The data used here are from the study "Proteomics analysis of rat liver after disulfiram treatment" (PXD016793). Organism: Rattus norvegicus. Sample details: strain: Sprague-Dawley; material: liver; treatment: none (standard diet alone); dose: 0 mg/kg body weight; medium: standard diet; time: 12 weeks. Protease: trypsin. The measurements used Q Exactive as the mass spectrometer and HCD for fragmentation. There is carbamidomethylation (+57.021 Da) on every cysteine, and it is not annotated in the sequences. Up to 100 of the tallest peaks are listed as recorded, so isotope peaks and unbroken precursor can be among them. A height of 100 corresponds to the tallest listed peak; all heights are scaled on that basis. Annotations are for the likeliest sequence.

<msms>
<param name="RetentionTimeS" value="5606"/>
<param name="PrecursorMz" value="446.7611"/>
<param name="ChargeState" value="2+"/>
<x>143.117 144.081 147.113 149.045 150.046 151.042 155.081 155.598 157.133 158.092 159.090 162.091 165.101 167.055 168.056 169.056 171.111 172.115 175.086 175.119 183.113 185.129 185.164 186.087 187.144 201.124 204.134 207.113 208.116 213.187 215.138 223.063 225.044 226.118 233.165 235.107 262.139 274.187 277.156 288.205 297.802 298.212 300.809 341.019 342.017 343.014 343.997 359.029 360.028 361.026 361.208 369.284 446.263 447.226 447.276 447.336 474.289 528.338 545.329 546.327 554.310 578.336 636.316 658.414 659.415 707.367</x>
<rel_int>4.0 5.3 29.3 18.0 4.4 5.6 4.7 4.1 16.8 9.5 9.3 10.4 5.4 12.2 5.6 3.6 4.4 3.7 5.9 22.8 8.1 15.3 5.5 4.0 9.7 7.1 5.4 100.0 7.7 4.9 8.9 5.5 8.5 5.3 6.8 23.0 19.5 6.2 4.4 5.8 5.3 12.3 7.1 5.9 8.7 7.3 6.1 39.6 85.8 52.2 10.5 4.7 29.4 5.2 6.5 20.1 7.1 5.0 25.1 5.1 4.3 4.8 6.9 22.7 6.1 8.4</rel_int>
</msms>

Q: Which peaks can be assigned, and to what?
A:
  147.113 y1
  262.139 y2
  361.208 y3
  474.289 y4
  545.329 y5
  658.414 y6
  235.107 b2
  207.113 a2
  298.212 IAL internal
  208.116 a2 iso1
  546.327 y5 iso1
  659.415 y6 iso1

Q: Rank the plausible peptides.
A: {"SFIALVDK": "very high, 99%"}